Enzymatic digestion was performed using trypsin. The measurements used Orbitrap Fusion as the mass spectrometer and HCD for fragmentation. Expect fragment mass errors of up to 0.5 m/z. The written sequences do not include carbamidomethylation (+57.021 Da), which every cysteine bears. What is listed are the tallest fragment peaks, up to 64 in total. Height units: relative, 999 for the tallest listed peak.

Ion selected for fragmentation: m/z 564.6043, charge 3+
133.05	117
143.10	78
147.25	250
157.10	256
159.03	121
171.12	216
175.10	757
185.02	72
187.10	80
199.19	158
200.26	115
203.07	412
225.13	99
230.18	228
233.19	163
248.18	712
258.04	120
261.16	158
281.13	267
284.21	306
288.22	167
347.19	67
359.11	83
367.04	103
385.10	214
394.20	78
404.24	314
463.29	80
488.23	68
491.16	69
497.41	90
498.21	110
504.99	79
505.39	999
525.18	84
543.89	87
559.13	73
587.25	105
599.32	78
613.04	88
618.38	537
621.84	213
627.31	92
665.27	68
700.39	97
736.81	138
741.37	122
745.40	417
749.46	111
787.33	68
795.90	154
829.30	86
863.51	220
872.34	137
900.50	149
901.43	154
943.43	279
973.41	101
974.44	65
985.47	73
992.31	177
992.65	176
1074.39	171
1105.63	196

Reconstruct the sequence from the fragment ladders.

The precursor at m/z 564.6043, charge 3+, has a neutral mass of 1690.791 Da.

y ions, from the C-terminus, starting at water plus a proton (19.018):
y1 147.25: +128.23 = K/Q
y2 248.18: +100.93 = T
y3 347.19: +99.01 = V
y4 404.24: +57.05 = G
y5 505.39: +101.15 = T
y6 618.38: +112.99 = L/I
y7 749.46: +131.08 = M
y8 863.51: +114.05 = N
y9 992.65: +129.14 = E
y10 1105.63: +112.98 = L/I
End of the y ladder to MH+: 586.17 = a gap, not read here

b ladder from the N-terminus, baseline proton = 1.007:
b2 203.07: +202.06 = a gap consistent with A + M, or D + S, or T + T
b? 587.25: +384.18 = a gap, not read here
b? 700.39: +113.14 = L/I
b? 829.30: +128.91 = E
b? 943.43: +114.13 = N
b? 1074.39: +130.96 = M

These singly charged ions give only part of the sequence: [202.06 Da][384.18 Da]LENMLTGVT(K/Q). Each L may be isoleucine.

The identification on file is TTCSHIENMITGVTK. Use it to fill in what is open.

The gap of 202.06 is TT, calculated 202.095.
The gap of 384.18 is C(cam)SH, calculated 384.122.
Calculated mass 1690.802 Da; observed 1690.791 Da.

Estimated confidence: very high, 99%
Identified fragments:
y5: 505.39
a2: 175.10
y2: 248.18
y6: 618.38
y13++: 745.40
b2: 203.07
y4: 404.24
b8: 943.43
y1: 147.25
y2-H2O: 230.18
y8: 863.51
y11++: 621.84
y10: 1105.63
y9: 992.65
b9: 1074.39
y14++: 795.90
y7: 749.46
b5: 587.25
b6: 700.39
y11-H2O++: 613.04
b7: 829.30
b8-H2O++: 463.29
b2-H2O: 185.02
y12++: 665.27
y3: 347.19